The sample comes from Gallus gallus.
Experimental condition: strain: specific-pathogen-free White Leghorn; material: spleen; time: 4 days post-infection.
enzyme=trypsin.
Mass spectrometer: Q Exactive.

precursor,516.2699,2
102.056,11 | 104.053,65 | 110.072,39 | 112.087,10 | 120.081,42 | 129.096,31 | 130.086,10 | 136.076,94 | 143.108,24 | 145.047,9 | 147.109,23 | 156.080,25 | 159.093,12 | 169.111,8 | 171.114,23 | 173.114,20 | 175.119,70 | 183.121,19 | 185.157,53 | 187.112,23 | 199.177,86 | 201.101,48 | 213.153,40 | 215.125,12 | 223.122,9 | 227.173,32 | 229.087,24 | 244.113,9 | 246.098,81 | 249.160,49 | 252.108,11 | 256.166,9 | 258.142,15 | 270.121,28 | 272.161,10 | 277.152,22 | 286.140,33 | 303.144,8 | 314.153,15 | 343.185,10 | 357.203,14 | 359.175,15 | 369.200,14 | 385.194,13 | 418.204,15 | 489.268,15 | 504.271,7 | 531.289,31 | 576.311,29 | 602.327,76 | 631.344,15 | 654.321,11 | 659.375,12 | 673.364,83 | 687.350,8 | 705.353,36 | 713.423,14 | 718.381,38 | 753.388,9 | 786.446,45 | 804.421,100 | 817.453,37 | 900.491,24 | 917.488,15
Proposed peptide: MNLAAIQDR [0.99]
Calculated monoisotopic mass: 1030.5230 Da
Mass error: +2.2 ppm
Explained intensity: 24%
Cleavages seen: 7 of 8
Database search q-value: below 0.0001
Residues whose order the peaks leave open: Q7-D8
Annotated peaks:
175.12,y1 +R
418.20,y3 +QD
531.29,y4 +I
602.33,y5 +A
673.36,y6 +A
786.45,y7 +L
900.49,y8 +N
359.18,b3 +MNL
256.17,internal LAA
104.05,Imm-M
112.09,Imm-R-NH3